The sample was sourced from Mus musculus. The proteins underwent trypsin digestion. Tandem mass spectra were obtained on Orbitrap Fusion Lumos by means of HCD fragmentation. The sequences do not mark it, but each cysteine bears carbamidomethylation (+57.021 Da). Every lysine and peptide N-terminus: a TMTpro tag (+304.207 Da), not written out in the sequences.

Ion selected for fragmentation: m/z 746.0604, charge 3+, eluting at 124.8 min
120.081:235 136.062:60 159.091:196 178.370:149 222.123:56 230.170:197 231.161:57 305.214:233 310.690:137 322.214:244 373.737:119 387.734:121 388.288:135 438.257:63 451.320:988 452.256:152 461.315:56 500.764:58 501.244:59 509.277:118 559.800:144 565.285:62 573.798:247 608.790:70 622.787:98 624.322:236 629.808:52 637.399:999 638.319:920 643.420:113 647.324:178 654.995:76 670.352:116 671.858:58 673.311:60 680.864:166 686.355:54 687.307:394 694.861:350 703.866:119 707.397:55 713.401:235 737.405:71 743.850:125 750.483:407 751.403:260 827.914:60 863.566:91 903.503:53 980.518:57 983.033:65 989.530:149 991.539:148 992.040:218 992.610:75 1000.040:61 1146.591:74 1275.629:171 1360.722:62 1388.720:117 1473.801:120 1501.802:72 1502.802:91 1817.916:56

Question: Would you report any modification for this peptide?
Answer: Yes. Modification(s): phosphorylation on S3.

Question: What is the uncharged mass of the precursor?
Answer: Computed: 2235.159 Da. Method: (m/z − 1.00728) × 3.

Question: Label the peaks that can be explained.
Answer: 159.091 W immonium; 231.161 b(1)++; 305.214 tag ion; 310.690 y(2)-NH3++; 322.214 b(3)-H3PO4++; 387.734 b(4)-H3PO4++; 451.320 y(1); 452.256 b(5)-H3PO4++; 461.315 b(1); 501.244 b(5)++; 509.277 b(6)-H3PO4++; 573.798 b(7)-H3PO4++; 622.787 b(7)++; 637.399 y(2); 638.319 b(8)-H3PO4++; 643.420 b(3)-H3PO4; 687.307 b(8)++; 694.861 b(9)-H3PO4++; 713.401 p-H3PO4+++; 743.850 b(9)++; 750.483 y(3); 751.403 b(10)-H3PO4++; 863.566 y(4); 903.503 b(5)-H3PO4; 992.610 y(5); 1146.591 b(7)-H3PO4; 1275.629 b(8)-H3PO4; 1388.720 b(9)-H3PO4; 1501.802 b(10)-H3PO4; 1502.802 b(10)-H3PO4 isotope

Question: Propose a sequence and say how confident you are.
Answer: RLS(+79.97)MENEELLWK [99%]